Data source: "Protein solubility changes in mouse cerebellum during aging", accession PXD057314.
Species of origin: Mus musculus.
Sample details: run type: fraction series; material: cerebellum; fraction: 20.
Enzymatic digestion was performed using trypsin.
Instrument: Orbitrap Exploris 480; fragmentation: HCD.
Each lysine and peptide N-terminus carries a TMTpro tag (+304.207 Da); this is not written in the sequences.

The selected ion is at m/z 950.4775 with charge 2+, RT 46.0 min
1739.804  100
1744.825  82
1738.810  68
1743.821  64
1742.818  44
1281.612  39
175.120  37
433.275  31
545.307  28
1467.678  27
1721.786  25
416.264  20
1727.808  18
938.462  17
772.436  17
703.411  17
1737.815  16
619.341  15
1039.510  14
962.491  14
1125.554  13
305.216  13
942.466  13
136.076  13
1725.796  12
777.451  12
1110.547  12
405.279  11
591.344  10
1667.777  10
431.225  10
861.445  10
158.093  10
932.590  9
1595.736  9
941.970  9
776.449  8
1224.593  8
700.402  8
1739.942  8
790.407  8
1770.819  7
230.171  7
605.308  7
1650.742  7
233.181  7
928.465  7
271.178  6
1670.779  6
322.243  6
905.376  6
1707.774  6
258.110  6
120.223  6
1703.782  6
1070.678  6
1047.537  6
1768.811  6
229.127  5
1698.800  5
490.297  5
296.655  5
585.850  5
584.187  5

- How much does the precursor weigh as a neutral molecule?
  The value is 1898.940 Da, the product of (m/z − 1.00728) and 2.

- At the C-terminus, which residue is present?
  That is arginine (R).

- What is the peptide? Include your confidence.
  QGEGNATYTEEQLR
Reliability: 0.99

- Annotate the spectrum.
  imm(Y): 136.08
y1-NH3: 158.09
y1: 175.12
y2-NH3: 271.18
cleaved tag: 305.22
a1: 405.28
y3: 416.26
b1: 433.28
b2: 490.30
y4: 545.31
a3: 591.34
b3: 619.34
b5: 790.41
b6: 861.45
y7: 938.46
precursor-NH3++: 941.97
precursor-NH3++ 13C: 942.47
b7: 962.49
y8: 1039.51
y9: 1110.55
b8: 1125.55
y10: 1224.59
y11: 1281.61
y13: 1467.68
b12-NH3: 1595.74

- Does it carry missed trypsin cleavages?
  Missed sites: 0.

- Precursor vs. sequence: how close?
  By calculation the m/z is 950.4720, which means an error of +5.8 ppm.